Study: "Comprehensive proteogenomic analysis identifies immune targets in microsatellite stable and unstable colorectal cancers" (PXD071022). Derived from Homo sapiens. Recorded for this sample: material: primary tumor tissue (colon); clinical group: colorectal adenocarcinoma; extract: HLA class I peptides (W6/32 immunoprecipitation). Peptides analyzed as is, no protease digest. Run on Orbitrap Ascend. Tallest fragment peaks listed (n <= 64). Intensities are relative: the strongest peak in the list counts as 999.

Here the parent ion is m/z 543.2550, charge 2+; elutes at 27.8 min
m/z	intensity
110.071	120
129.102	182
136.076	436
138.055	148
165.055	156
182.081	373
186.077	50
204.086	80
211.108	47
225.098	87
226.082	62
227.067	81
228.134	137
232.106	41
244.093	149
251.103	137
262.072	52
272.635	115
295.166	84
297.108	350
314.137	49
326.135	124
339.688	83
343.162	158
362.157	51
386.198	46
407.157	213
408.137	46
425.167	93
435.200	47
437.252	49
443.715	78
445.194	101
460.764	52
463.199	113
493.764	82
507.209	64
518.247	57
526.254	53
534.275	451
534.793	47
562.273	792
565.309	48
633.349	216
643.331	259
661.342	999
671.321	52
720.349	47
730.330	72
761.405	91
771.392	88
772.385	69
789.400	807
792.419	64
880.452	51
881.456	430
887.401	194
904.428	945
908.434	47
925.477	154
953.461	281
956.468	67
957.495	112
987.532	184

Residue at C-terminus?
Y, tyrosine.

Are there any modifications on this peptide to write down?
No reportable modification.

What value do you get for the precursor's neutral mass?
1084.495 Da, found by subtracting 1.00728 from the m/z and multiplying the difference by 2.

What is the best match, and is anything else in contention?
  HSHTVVQDY | 0.99

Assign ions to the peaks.
* 110.071 = H immonium
* 136.076 = Y immonium
* 182.081 = y(1)
* 225.098 = b(2)
* 228.134 = VQ internal
* 232.106 = b(4)²⁺
* 244.093 = QD internal
* 272.635 = b(5)-H2O²⁺
* 297.108 = y(2)
* 343.162 = VQD internal
* 362.157 = b(3)
* 386.198 = b(7)-H2O²⁺
* 407.157 = y(3)-H2O
* 408.137 = y(3)-NH3
* 425.167 = y(3)
* 437.252 = HTVV internal
* 443.715 = b(8)-H2O²⁺
* 445.194 = b(4)-H2O
* 507.209 = y(4)-NH3
* 534.275 = a(5)
* 562.273 = b(5)
* 633.349 = a(6)
* 643.331 = b(6)-H2O
* 661.342 = b(6)
* 761.405 = a(7)
* 771.392 = b(7)-H2O
* 789.400 = b(7)
* 887.401 = b(8)-NH3
* 904.428 = b(8)

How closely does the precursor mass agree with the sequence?
By calculation the m/z is 543.2542, which means an error of +1.5 ppm.

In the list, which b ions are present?
b2, b3, b4, b5, b6, b7 and b8.